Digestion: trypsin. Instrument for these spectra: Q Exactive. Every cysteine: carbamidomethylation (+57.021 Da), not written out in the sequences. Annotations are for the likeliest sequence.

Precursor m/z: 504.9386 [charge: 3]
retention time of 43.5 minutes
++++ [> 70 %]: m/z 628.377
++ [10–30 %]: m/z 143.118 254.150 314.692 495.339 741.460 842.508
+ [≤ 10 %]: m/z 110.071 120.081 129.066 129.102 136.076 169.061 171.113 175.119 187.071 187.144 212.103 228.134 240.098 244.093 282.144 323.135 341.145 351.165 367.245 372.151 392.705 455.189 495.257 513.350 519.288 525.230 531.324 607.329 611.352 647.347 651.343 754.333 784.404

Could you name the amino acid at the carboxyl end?
Aspartate, D.

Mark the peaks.
143.118 -> int. GI-CO; 169.061 -> b2-H2O; 171.113 -> int. GI; 187.071 -> b2; 228.134 -> int. IN; 244.093 -> int. NE; 282.144 -> b3-H2O; 314.692 -> y5(2+); 367.245 -> int. PLR; 372.151 -> int. NEQ; 495.339 -> int. PLRK; 525.230 -> b5-H2O; 531.324 -> y4; 607.329 -> y10(2+); 611.352 -> y5-NH3; 628.377 -> y5; 741.460 -> y6; 754.333 -> b7-H2O; 842.508 -> y7

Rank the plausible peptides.
EGINEQTIPLRKD - near certain

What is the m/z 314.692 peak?
At m/z 314.692 the ion is y5(2+), which denotes the last 5 residues (PLRKD), charge 2+.

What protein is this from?
Proteasome subunit beta (psmb1, A0A8C4E9X1), residues 226 to 238; number of other genes with the same peptide: 1.

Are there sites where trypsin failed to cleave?
2, namely after R11 and K12.